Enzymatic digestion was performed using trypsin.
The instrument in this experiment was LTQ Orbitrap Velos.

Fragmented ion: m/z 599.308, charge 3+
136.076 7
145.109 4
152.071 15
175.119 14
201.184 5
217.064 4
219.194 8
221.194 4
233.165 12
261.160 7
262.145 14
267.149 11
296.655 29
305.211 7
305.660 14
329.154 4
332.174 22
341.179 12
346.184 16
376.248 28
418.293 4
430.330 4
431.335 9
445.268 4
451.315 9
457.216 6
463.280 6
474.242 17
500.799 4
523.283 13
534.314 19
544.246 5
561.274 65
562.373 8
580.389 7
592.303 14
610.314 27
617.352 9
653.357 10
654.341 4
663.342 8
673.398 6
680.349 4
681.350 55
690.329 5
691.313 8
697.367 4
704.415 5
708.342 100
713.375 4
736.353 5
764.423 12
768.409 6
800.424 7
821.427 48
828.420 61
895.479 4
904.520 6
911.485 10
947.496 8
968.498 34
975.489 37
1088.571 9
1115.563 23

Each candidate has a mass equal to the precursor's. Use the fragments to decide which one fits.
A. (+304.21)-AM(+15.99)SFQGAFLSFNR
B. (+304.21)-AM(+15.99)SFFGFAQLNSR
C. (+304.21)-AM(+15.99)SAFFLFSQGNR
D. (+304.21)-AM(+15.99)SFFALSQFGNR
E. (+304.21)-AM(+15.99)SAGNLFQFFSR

Option C. Series b and y, matched ions: 5 for A, 4 for B, 15 for C, 9 for D and 6 for E.

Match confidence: very strong, 99%
Peak assignments: 175.119 (y1) | 233.165 (FL-28 internal) | 261.160 (FL internal) | 305.211 (whole tag) | 329.154 (y3-17) | 346.184 (y3) | 376.248 (b1) | 457.216 (y4-17) | 474.242 (y4) | 523.283 (b2) | 544.246 (y5-17) | 561.274 (y5) | 592.303 (b3-18) | 610.314 (b3) | 617.352 (b4-64) | 653.357 (a4) | 663.342 (b4-18) | 681.350 (b4) | 690.329 (y6-18) | 691.313 (y6-17) | 708.342 (y6) | 764.423 (b5-64) | 800.424 (a5) | 821.427 (y7) | 828.420 (b5) | 947.496 (a6) | 968.498 (y8) | 975.489 (b6) | 1088.571 (b7) | 1115.563 (y9)